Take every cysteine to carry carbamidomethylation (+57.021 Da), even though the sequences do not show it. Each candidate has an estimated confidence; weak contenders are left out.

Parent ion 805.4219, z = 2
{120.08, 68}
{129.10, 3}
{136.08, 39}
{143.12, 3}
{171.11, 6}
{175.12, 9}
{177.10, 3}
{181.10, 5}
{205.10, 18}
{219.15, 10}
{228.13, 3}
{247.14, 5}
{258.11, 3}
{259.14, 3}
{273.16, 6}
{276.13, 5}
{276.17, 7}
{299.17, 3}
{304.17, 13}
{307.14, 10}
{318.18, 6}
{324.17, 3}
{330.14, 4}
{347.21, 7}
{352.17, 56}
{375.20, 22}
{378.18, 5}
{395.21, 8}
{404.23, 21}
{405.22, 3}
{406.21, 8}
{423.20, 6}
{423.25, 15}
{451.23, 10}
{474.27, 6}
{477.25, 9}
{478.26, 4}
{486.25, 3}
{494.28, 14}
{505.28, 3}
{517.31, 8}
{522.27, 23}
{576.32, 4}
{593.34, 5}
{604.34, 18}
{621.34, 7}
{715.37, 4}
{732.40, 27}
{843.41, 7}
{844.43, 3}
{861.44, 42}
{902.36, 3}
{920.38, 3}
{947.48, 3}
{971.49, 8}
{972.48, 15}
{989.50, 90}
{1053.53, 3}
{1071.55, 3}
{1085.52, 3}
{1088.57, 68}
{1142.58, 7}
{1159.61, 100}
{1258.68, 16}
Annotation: y1 +R 175.12 | y2 +T 276.17 | y3 +A 347.21 | y4 +G 404.23 | y5 +L 517.31 | y6 +S 604.34 | y7 +Q 732.40 | y8 +E 861.44 | y9 +Q 989.50 | y10 +V 1088.57 | y11 +A 1159.61 | y12 +V 1258.68 | b2 +FG 205.10 | b3 +F 352.17 | b4 +V 451.23 | b5 +A 522.27 | b6 +V 621.34 | y2-NH3 259.14 | y7-NH3 715.37 | y8-NH3 844.43 | y9-H2O 971.49 | y9-NH3 972.48 | y9-H2O^2 486.25 | y10-NH3 1071.55 | y11-NH3 1142.58 | a2 177.10 | a3 324.17 | a5 494.28 | a6 593.34 | VA-CO internal 143.12 | VA internal 171.11 | FV-CO internal 219.15 | VQ internal 228.13 | FV internal 247.14 | QE internal 258.11 | AVQ internal 299.17 | GFV internal 304.17 | FVA internal 318.18 | GFVA internal 375.20 | immonium F 120.08
Hits:
1) FGFVAVQEQSLGATR: very high
Error: +2.0 ppm
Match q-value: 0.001
Stretches of unproven order: F1-G2

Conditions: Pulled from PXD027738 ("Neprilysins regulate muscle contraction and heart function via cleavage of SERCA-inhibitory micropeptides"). The analysed material came from Drosophila melanogaster. The sample: material: third instar larvae; genotype: mef2-Gal4 > UAS-Nep4A::roGFP (muscle overexpression of GFP-tagged Nep4); treatment: bait: Nep4A::roGFP; extract: anti-GFP pull-down, on-bead tryptic digest. Peptides were generated by digestion with trypsin. The measurements were made on Q Exactive.